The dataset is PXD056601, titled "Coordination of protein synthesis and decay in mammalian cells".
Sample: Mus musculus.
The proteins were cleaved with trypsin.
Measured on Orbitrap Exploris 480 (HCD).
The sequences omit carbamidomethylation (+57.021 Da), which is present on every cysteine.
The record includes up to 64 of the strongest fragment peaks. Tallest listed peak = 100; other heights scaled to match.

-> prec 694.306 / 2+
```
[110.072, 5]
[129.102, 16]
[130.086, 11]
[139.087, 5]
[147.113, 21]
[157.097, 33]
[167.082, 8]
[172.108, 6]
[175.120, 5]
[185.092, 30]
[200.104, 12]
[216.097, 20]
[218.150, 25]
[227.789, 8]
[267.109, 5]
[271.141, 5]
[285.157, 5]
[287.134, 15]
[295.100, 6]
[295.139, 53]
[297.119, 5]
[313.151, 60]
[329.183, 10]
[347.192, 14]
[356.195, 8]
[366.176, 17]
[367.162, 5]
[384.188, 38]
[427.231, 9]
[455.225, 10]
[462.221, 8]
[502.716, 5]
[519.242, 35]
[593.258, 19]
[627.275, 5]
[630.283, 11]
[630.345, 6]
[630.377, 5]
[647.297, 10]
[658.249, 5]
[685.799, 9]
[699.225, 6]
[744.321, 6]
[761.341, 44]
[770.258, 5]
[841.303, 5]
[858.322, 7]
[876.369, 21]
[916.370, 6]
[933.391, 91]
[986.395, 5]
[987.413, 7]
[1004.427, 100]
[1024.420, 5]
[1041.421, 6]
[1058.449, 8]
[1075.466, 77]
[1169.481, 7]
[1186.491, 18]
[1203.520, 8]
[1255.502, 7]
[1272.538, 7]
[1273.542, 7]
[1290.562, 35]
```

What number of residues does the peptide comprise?
A total of 14 residues.

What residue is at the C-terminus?
Residue: lysine (K).

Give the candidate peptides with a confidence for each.
#1 PSQAAGDNQGDEAK, 99%

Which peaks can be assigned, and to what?
y1-H2O at 129.102 | y1-NH3 at 130.086 | y1 at 147.113 | a2 at 157.097 | b2-H2O at 167.082 | internal QA-CO at 172.108 | b2 at 185.092 | internal QA at 200.104 | internal SQ at 216.097 | y2 at 218.150 | internal QAA at 271.141 | a3 at 285.157 | internal SQA at 287.134 | b3-H2O at 295.139 | b3 at 313.151 | y3-H2O at 329.183 | y3 at 347.192 | a4 at 356.195 | b4-H2O at 366.176 | b4-NH3 at 367.162 | b4 at 384.188 | a5 at 427.231 | b5 at 455.225 | y4 at 462.221 | y10++ at 502.716 | y5 at 519.242 | y12-H2O++ at 593.258 | b7 at 627.275 | y6 at 647.297 | precursor-NH3++ at 685.799 | y7-NH3 at 744.321 | y7 at 761.341 | y8 at 876.369 | y9-NH3 at 916.370 | y9 at 933.391 | y10 at 1004.427 | b11 at 1041.421 | y11-NH3 at 1058.449 | y11 at 1075.466 | y12-NH3 at 1186.491 | y12 at 1203.520 | y13-H2O at 1272.538 | y13-H2O isotope at 1273.542 | y13 at 1290.562